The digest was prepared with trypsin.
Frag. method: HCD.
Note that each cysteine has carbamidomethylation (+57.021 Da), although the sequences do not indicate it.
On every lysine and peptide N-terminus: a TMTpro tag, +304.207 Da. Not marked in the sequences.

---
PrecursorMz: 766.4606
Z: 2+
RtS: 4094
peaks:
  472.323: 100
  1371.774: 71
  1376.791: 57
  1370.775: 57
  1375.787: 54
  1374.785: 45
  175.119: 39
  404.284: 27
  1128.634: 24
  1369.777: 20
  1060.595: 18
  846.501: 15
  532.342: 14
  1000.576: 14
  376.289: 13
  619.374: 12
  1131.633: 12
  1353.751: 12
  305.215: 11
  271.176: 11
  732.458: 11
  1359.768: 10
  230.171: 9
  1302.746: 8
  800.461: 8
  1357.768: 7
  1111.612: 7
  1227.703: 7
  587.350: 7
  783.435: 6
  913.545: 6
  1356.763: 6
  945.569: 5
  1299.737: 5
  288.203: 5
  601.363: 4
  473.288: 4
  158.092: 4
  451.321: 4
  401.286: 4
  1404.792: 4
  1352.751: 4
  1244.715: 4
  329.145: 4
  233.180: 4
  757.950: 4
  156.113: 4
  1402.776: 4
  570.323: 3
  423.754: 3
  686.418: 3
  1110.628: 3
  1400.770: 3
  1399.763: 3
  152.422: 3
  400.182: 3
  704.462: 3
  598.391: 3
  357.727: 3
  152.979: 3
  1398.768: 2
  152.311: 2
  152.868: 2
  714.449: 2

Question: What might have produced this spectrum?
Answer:
1) VQSLNVDAIIR | 99%

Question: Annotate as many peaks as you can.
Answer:
472.323 → y(4)
175.119 → y(1)
404.284 → b(1)
1128.634 → y(10)
1060.595 → b(7)
846.501 → b(5)
532.342 → b(2)
1000.576 → y(9)
376.289 → a(1)
619.374 → b(3)
1131.633 → b(8)
305.215 → intact tag
271.176 → y(2)-NH3
732.458 → b(4)
800.461 → y(7)
1111.612 → y(10)-NH3
587.350 → y(5)
783.435 → y(7)-NH3
913.545 → y(8)
945.569 → b(6)
288.203 → y(2)
601.363 → b(3)-H2O
158.092 → y(1)-NH3
401.286 → y(3)
1244.715 → b(9)
329.145 → int NVD
757.950 → prec-NH3(2+)
570.323 → y(5)-NH3
686.418 → y(6)
1110.628 → y(10)-H2O
400.182 → int NVDA
704.462 → a(4)
714.449 → b(4)-H2O